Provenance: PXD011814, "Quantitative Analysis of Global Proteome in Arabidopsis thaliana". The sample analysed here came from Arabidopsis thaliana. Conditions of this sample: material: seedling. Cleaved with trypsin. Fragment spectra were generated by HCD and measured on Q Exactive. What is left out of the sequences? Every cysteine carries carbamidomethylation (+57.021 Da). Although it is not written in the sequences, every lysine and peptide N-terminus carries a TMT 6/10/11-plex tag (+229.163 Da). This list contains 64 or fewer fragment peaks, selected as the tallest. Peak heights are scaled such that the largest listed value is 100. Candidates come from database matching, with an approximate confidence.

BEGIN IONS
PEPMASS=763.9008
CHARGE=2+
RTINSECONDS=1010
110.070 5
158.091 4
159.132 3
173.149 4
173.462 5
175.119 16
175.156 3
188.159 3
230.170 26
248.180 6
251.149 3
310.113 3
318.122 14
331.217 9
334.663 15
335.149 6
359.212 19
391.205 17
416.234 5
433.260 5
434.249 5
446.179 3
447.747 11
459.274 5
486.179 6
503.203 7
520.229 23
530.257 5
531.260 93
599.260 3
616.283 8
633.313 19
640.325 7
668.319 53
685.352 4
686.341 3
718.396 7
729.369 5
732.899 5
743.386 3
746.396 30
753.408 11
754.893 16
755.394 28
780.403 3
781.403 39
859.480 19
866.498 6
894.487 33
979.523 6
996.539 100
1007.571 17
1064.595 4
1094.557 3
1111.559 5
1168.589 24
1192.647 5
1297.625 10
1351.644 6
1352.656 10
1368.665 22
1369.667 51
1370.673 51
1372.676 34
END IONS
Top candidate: EGDHIIIGQCR (0.50) / EGDHLIIGQCR (0.50)
These differ only by I and L, which have the same mass.
Fragment ions for the first candidate:
| m/z | ion |
|---|---|
| 110.07 | immonium H |
| 158.09 | y1-NH3 |
| 175.12 | y1 |
| 230.17 | cleaved tag |
| 251.15 | int HI |
| 310.11 | int GDH |
| 318.12 | y2-NH3 |
| 331.22 | a1 |
| 335.15 | y2 |
| 359.21 | b1 |
| 391.21 | b5 2+ |
| 416.23 | b2 |
| 446.18 | y3-NH3 |
| 447.75 | b6 2+ |
| 503.20 | y4-NH3 |
| 520.23 | y4 |
| 531.26 | b3 |
| 616.28 | y5-NH3 |
| 633.31 | y5 |
| 640.33 | a4 |
| 668.32 | b4 |
| 729.37 | y6-NH3 |
| 746.40 | y6 |
| 753.41 | a5 |
| 754.89 | precursor-H2O 2+ |
| 755.39 | precursor-NH3 2+ |
| 781.40 | b5 |
| 859.48 | y7 |
| 894.49 | b6 |
| 996.54 | y8 |
| 1007.57 | b7 |
| 1064.60 | b8 |
| 1111.56 | y9 |
| 1168.59 | y10 |
| 1192.65 | b9 |